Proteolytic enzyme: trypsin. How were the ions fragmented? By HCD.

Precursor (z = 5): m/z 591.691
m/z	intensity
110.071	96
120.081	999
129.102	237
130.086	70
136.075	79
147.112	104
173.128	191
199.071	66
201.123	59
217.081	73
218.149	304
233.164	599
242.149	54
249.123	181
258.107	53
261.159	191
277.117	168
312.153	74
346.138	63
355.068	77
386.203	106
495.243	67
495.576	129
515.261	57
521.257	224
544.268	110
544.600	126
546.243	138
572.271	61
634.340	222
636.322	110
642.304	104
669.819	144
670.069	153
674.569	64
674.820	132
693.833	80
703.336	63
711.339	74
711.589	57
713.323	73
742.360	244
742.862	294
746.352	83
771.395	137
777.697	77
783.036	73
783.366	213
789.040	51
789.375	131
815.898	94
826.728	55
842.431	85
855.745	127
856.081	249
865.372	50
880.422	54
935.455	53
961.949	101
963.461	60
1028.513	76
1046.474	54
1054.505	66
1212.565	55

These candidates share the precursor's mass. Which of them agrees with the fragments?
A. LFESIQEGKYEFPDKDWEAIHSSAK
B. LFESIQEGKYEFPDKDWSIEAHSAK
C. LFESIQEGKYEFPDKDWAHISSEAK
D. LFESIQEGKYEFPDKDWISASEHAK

Option: C; peptide: LFESIQEGKYEFPDKDWAHISSEAK. Looking at matched b and y ions, we get 20 for A, 20 for B, 24 for C and 20 for D.

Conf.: high, 99%
Ion assignments: y1 147.11; y2 218.15; y5 521.26; y6 634.34; y7 771.40; y7(2+) 386.20; y8 842.43; y9 1028.51; y10(2+) 572.27; y11(2+) 636.32; y12(2+) 693.83; y13(2+) 742.36; y13(3+) 495.24; y14(2+) 815.90; y14(3+) 544.27; y15(2+) 880.42; y16(2+) 961.95; y18(2+) 1054.51; y18(3+) 703.34; y19(3+) 746.35; y20(3+) 789.04; y21(3+) 826.73; y22(3+) 855.75; b2 261.16; y1-H2O 129.10; y1-NH3 130.09; y2-NH3 201.12; a2 233.16; internal ES-H2O 199.07; internal ES 217.08; internal IQ 242.15; internal FE-CO 249.12; internal QE 258.11; internal FE 277.12; internal PDKDWA 713.32; imm H 110.07; imm F 120.08; imm Y 136.08; y14(3+) 13C 544.60; y13(2+) 13C 742.86; y20(3+) 13C 789.38; y22(3+) 13C 856.08